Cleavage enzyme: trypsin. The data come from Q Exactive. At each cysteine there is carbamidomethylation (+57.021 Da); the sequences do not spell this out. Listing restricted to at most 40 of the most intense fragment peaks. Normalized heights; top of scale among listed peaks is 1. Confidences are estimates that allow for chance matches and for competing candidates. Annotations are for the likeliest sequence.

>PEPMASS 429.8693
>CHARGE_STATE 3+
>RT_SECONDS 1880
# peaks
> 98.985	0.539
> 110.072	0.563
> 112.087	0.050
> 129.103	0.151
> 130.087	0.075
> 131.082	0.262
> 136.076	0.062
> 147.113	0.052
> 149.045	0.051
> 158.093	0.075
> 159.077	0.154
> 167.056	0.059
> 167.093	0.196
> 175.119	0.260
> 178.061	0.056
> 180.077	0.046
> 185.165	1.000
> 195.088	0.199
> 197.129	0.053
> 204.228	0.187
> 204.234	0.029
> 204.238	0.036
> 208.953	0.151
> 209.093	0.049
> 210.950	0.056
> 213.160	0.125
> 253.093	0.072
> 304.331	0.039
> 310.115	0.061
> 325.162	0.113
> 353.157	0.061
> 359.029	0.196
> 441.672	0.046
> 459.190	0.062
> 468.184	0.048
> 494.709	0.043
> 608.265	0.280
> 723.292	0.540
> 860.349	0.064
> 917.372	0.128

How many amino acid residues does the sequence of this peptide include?
Length: 11 residues.

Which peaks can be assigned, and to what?
110.072 -> imm(H), 112.087 -> imm(R-NH3), 131.082 -> internal SA-CO, 158.093 -> y1-NH3, 159.077 -> internal SA, 167.093 -> internal GH-CO, 175.119 -> y1, 185.165 -> a2, 195.088 -> internal GH, 213.160 -> b2, 253.093 -> internal HD, 310.115 -> internal GHD, 353.157 -> internal SAGH, 459.190 -> y7^2, 494.709 -> y8^2, 608.265 -> y4, 723.292 -> y5, 860.349 -> y6, 917.372 -> y7

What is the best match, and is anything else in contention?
{"LVSAGHDCCLR": "secure"}

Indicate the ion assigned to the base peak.
mz=185.165; ion=a2; description=the first 2 residues (LV), charge 1+, minus CO

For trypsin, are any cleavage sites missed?
The peptide contains none.

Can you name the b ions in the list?
b2.

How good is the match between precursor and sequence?
The theoretical value, m/z 429.8693, yields a relative error of +0.1 ppm.